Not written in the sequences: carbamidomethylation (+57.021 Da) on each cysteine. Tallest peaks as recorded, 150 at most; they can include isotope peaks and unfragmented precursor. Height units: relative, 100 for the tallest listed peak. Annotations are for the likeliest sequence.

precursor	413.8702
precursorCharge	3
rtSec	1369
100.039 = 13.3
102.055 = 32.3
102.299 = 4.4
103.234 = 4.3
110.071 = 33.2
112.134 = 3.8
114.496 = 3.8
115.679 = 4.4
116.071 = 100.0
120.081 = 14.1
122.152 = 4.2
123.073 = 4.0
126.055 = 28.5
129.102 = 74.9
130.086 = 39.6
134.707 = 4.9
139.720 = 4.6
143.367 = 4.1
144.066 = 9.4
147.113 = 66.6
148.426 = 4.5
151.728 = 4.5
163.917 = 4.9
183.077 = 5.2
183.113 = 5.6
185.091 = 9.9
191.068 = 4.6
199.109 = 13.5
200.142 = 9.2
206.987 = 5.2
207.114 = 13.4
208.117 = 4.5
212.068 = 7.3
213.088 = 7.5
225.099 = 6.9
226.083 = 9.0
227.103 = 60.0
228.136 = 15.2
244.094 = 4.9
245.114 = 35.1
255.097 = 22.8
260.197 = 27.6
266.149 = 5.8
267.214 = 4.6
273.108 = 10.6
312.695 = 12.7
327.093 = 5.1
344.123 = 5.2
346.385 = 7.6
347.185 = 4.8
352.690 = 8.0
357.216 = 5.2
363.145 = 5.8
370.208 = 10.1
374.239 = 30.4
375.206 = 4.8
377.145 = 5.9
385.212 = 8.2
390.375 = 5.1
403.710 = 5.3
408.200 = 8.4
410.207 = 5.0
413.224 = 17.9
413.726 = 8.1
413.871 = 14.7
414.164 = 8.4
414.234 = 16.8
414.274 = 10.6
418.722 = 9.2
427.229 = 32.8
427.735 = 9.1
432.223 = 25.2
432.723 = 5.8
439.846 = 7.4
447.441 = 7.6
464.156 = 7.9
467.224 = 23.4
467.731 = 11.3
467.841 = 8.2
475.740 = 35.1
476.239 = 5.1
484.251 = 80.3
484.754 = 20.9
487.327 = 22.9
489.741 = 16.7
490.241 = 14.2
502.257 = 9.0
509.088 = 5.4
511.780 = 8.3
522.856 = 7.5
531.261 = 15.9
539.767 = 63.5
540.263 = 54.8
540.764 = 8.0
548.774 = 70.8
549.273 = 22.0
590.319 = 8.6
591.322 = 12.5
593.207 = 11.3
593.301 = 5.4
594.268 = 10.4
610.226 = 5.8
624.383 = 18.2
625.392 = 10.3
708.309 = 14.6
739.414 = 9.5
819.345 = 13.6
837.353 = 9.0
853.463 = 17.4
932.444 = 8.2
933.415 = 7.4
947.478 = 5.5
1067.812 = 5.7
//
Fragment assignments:
mz,ion
102.055,imm E
110.071,imm H
116.071,a1
129.102,y1-H2O
130.086,y1-NH3
144.066,b1
147.113,y1
226.083,internal EN-H2O
228.136,internal IN
244.094,internal EN
245.114,a2
255.097,b2-H2O
260.197,y2
273.108,b2
312.695,y5²⁺
344.123,internal NND
357.216,y3-NH3
370.208,y6²⁺
374.239,y3
377.145,b6²⁺
408.200,prec-NH3³⁺
413.871,prec³⁺
418.722,y7-NH3²⁺
427.229,y7²⁺
475.740,y8-NH3²⁺
476.239,y8-NH3²⁺+i
484.251,y8²⁺
484.754,y8²⁺+i
487.327,y4
539.767,y9-H2O²⁺
548.774,y9²⁺
549.273,y9²⁺+i
624.383,y5
739.414,y6
853.463,y7
Top candidate: [+42.0106]-TENNDHINLK
Reliability: high
Modified residues: acetylation on the N-terminus
Molecular formula: C51H82N16O20
Calculated monoisotopic mass: 1238.5891 Da
Share of listed intensity explained: 56%
Backbone bonds with an ion: 9 of 9
Protein: Small ubiquitin-related modifier 2 (SUMO2, P61956)
Location: 12-21
Taxon: Homo sapiens
Neutral mass: 1238.589 Da
Residues the ladder does not order: none

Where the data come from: This one is from Homo sapiens. The protease here was trypsin. Ions fragmented via HCD.